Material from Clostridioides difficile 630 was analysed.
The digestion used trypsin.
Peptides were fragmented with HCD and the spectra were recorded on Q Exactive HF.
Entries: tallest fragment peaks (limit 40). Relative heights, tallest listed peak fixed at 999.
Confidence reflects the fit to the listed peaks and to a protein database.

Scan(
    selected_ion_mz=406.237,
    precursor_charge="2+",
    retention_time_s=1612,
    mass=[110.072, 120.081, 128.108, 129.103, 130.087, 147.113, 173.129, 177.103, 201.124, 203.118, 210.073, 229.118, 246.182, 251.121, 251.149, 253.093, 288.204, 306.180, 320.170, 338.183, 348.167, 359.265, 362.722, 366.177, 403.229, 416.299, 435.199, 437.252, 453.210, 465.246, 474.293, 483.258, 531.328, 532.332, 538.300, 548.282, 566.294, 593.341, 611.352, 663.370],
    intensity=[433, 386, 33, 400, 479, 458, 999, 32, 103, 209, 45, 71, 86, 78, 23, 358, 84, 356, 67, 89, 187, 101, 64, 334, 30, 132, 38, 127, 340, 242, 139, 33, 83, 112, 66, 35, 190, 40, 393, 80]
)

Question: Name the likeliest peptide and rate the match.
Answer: SLHDLVK
Confidence: confident

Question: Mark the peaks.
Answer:
110.072: immonium H
129.103: y1-H2O
130.087: y1-NH3
147.113: y1
173.129: a2
201.124: b2
229.118: internal DL
246.182: y2
251.149: internal LH
253.093: internal HD
306.180: y5(2+)
320.170: b3-H2O
338.183: b3
359.265: y3
362.722: y6(2+)
366.177: internal LHD
435.199: b4-H2O
453.210: b4
465.246: internal HDLV
474.293: y4
538.300: a5
548.282: b5-H2O
566.294: b5
593.341: y5-H2O
611.352: y5

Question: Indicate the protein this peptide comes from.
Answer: Stage IV sporulation protein A (spoIVA, Q182W3), residues 447 to 453.